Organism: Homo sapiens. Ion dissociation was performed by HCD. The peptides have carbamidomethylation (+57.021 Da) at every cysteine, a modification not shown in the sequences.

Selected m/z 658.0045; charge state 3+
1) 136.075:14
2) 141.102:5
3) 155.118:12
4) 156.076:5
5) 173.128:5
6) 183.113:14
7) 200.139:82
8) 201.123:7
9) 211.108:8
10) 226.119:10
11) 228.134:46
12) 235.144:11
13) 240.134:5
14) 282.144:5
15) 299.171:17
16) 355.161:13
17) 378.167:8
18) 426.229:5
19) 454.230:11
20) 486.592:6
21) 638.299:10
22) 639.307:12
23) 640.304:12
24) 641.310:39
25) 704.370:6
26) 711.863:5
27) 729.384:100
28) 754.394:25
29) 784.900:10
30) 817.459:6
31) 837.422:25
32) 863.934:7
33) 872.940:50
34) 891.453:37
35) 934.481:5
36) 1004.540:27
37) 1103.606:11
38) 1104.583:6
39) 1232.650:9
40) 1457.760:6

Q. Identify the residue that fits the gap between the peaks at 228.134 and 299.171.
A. Gap 71.037: alanine (A), residue mass 71.037.

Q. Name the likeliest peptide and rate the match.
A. NLASEPQEVLHIGSAHNR
Conf.: 0.99
Alternative assignments: none

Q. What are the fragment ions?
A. 200.139: a2+, 211.108: b2-NH3+, 226.119: internal PQ, 228.134: b2+, 282.144: b3-NH3+, 299.171: b3+, 355.161: internal EPQ, 454.230: internal PQEV, 641.310: y6+, 704.370: internal PQEVLH, 729.384: y13++, 754.394: y7+, 784.900: y14-H2O++, 837.422: y15++, 863.934: y16-H2O++, 872.940: y16++, 891.453: y8+, 1004.540: y9+, 1103.606: y10+, 1232.650: y11+, 1457.760: y13+

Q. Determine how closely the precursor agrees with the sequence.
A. The calculated m/z equals 658.0047; accordingly, the error equals -0.3 ppm.

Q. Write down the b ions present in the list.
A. b2 and b3.

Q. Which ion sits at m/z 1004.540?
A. The ion observed at m/z 1004.540 is y9+. It represents the last 9 residues (LHIGSAHNR), charge 1+.

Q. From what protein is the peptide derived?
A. PDZ and LIM domain protein 1 (PDLIM1, O00151), residues 105 to 122.